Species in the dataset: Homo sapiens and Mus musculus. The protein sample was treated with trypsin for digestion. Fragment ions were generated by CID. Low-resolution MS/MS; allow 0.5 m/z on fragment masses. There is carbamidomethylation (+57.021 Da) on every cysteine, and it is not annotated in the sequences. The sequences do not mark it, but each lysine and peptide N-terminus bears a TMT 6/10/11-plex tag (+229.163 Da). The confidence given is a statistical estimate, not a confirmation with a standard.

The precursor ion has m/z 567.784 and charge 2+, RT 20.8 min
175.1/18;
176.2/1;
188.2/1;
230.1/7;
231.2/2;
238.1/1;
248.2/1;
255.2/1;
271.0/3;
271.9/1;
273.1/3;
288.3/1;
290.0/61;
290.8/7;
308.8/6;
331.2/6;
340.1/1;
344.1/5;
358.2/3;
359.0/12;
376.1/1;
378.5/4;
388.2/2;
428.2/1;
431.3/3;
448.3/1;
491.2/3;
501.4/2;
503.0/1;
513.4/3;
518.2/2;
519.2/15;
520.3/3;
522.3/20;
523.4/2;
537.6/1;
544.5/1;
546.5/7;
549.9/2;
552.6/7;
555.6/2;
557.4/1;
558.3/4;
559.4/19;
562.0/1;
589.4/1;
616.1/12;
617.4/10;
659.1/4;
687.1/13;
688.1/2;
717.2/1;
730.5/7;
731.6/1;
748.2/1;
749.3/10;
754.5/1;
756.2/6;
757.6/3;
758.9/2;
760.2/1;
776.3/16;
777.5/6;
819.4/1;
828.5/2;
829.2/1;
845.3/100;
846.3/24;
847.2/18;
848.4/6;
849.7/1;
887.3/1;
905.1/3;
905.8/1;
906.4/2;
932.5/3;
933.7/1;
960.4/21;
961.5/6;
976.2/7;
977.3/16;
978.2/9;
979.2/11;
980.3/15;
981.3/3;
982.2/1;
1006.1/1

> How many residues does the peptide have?
The peptide is 7 residues long.

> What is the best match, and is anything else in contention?
ECPACIR
Confidence: 95%

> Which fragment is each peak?
175.1: y1; 271.0: y2-NH3; 308.8: y5++; 331.2: a1; 359.0: b1; 491.2: a2; 519.2: b2 or y4; 616.1: b3 or y5; 687.1: b4; 688.1: b4 isotope; 776.3: y6; 960.4: b6; 961.5: b6 isotope